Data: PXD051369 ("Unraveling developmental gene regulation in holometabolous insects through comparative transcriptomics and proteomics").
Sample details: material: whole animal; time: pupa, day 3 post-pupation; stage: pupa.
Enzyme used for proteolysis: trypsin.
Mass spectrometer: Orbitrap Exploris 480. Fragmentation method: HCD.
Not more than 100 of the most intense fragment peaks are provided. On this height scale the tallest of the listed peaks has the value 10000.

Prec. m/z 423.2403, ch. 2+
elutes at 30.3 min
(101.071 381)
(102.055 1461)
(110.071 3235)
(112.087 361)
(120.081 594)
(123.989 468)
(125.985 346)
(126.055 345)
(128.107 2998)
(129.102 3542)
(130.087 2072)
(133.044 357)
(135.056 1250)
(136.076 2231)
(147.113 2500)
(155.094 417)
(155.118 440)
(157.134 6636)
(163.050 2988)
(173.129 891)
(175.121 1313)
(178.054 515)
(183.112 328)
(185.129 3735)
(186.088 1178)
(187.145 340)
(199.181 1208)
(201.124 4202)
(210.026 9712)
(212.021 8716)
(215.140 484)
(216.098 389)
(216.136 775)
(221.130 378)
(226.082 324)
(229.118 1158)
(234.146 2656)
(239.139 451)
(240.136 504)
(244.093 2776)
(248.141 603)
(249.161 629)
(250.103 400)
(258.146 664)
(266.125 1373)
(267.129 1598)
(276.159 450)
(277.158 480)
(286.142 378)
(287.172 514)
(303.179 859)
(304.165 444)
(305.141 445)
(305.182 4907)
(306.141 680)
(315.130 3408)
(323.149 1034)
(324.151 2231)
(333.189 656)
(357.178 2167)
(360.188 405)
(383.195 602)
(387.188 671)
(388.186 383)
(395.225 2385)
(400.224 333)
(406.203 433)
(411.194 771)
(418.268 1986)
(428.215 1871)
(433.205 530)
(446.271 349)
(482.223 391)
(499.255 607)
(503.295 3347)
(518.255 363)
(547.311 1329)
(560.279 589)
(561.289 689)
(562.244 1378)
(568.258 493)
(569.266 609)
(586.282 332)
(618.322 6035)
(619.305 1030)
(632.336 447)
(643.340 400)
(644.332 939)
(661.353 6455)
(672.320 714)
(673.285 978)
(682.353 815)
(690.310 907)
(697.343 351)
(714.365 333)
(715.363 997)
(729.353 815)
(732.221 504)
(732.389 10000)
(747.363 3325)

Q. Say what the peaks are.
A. 147.113 (y1); 234.146 (y2); 305.182 (y3); 418.268 (y4); 547.311 (y5); 661.353 (y6); 732.389 (y7); 185.129 (b2); 428.215 (b4); 129.102 (y1-H2O); 130.087 (y1-NH3); 216.136 (y2-H2O); 287.172 (y3-H2O); 201.124 (y4-NH3++); 643.340 (y6-H2O); 644.332 (y6-NH3); 715.363 (y7-NH3); 157.134 (a2); 315.130 (int ANE); 357.178 (int NEI); 102.055 (Imm-E)

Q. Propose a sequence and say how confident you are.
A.
1. IANEIASK (0.99)

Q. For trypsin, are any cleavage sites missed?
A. It has none.